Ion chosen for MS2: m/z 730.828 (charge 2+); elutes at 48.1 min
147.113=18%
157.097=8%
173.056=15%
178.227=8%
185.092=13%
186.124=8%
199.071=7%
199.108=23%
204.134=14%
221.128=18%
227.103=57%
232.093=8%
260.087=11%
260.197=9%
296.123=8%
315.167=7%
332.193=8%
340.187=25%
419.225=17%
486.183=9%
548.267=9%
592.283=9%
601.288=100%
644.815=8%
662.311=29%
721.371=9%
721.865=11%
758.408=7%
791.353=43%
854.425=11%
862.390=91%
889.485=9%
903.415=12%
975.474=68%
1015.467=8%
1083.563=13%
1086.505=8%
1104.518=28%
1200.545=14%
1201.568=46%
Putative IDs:
* DGSPELAENESQGK, very high
Backbone bonds with an ion: 12 of 13
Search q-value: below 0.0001
Taxon: Mus musculus
Residues whose order the peaks leave open: D1-G2
Assignments: [(601.288, "y11²⁺"), (862.390, "y8"), (975.474, "y9"), (227.103, "internal PE"), (1201.568, "y11"), (791.353, "y7"), (662.311, "y6"), (1104.518, "y10"), (340.187, "internal PEL"), (199.108, "internal PE-CO"), (147.113, "y1"), (419.225, "y4"), (173.056, "b2"), (204.134, "y2"), (185.092, "internal SP"), (260.087, "b3"), (592.283, "y11-H2O²⁺"), (486.183, "b5"), (548.267, "y5"), (232.093, "a3"), (1086.505, "y10-H2O"), (332.193, "y3"), (157.097, "internal SP-CO"), (186.124, "y2-H2O"), (315.167, "y3-NH3")]

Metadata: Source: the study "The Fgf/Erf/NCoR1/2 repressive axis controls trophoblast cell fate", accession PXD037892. The sample material stems from Mus musculus. Anti-FLAG M2 co-immunoprecipitation from nuclear extracts of Tbl1x-3xFlag trophoblast stem cells; on-bead trypsin/LysC digestion; nano RSLC coupled to Orbitrap Fusion Lumos or Q Exactive HF. Sample conditions: strain: TSGFP trophoblast stem cell line; material: trophoblast stem cells; genotype: Tbl1x-3xFlag overexpression; treatment: PD0325901; dose: 3 µM; extract: anti-FLAG co-immunoprecipitation of nuclear extract, on-bead digest; method: Orbitrap Fusion Lumos. Peptides were generated by digestion with trypsin. Which fragmentation method? HCD.